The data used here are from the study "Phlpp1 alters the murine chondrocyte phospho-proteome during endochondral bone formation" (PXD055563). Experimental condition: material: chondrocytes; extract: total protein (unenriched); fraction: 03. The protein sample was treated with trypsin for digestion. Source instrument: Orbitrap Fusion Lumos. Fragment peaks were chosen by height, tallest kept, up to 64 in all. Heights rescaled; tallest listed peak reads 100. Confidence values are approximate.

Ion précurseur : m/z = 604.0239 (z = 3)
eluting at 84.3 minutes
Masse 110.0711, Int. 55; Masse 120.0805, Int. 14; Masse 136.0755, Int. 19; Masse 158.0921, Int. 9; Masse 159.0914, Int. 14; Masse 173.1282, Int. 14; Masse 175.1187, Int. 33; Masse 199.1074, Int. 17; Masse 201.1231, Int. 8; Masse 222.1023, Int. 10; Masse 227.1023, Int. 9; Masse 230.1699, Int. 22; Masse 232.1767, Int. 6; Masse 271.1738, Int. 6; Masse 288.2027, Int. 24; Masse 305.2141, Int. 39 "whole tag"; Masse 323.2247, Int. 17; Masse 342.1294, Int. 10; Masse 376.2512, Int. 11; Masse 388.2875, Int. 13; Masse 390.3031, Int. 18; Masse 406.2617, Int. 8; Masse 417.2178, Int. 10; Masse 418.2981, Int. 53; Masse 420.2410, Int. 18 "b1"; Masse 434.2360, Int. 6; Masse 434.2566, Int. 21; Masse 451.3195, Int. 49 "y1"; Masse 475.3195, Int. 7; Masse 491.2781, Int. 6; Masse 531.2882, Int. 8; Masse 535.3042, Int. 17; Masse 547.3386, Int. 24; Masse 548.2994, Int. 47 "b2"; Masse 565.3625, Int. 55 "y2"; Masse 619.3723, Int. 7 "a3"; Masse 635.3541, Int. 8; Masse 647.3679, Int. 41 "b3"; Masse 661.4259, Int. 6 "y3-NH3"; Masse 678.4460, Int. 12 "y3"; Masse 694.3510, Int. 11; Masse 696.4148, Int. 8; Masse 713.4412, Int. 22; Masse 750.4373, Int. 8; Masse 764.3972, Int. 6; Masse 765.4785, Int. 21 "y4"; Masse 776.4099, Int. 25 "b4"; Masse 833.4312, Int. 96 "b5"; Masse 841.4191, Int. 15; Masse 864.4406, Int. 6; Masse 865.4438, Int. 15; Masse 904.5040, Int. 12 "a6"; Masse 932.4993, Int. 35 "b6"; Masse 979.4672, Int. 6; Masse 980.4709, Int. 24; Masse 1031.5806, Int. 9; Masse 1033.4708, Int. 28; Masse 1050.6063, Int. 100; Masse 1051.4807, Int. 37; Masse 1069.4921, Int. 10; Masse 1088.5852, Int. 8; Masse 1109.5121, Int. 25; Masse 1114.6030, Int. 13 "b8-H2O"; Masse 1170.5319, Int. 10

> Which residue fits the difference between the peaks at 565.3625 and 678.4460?
Difference 113.0835, in line with leucine or isoleucine (L/I) (residue mass 113.0841).

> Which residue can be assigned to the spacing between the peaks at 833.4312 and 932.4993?
It works out to 99.0681, which fits valine (V) (residue mass 99.0684).

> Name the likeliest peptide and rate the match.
{"[TMTpro]-DQVEGVLSINK[TMTpro]": 0.99}

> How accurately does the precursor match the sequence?
Error +0.3 ppm vs. calculated m/z 604.0237.